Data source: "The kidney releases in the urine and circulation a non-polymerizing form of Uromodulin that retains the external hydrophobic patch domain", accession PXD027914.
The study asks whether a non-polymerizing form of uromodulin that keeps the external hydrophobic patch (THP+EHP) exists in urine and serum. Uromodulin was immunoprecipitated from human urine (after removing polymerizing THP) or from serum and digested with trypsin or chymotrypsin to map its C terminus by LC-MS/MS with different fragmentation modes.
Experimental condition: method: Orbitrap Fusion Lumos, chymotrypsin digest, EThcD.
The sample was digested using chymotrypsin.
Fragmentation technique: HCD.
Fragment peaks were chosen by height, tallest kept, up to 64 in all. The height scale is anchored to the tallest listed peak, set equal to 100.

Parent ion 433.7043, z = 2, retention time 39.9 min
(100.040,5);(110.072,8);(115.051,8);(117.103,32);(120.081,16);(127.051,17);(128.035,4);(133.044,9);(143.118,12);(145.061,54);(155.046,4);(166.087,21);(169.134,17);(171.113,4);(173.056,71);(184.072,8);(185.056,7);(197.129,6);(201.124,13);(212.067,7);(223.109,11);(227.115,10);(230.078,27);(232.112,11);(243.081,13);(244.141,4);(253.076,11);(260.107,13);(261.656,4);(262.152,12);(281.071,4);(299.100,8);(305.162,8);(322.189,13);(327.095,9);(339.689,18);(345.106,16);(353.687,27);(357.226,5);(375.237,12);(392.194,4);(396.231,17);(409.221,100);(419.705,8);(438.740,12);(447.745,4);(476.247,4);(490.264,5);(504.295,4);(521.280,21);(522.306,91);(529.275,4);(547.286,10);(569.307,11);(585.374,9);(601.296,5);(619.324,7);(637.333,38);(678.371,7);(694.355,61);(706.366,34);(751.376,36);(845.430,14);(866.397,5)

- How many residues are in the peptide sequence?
  Its length is 8 residues.

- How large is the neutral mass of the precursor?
  865.394 Da = 2 × (m/z − 1.00728).

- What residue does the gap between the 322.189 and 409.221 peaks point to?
  Spacing 87.032 -> serine (S), residue mass 87.032.

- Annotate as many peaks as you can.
  y_1 +F (166.09); y_2 +R (322.19); y_3 +S (409.22); y_4 +L (522.31); y_4²⁺ (261.66); y_5 +D (637.33); y_6 +G (694.36); y_7 +G (751.38); b_2 +DG (173.06); b_3 +G (230.08); b_4 +D (345.11); y_2-NH3 (305.16); y_3-NH3 (392.19); y_4-H2O (504.30); y_5-H2O (619.32); b_2-H2O (155.05); b_3-H2O (212.07); b_4-H2O (327.10); a_2 (145.06); int GG (115.05); int LS (201.12); int SR (244.14); int LSR (357.23); immonium F (120.08)

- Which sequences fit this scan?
  DGGDLSRF
Certainty: very high, 99%
Could also be: none

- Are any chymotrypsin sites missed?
  1 skipped, after L5.

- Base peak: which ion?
  At m/z 409.221 the ion is y_3, which denotes the last 3 residues (SRF), charge 1+.

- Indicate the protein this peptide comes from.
  Uromodulin (UMOD, P07911), residues 492 to 499.

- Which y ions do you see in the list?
  y1, y2, y3, y4, y5, y6 and y7.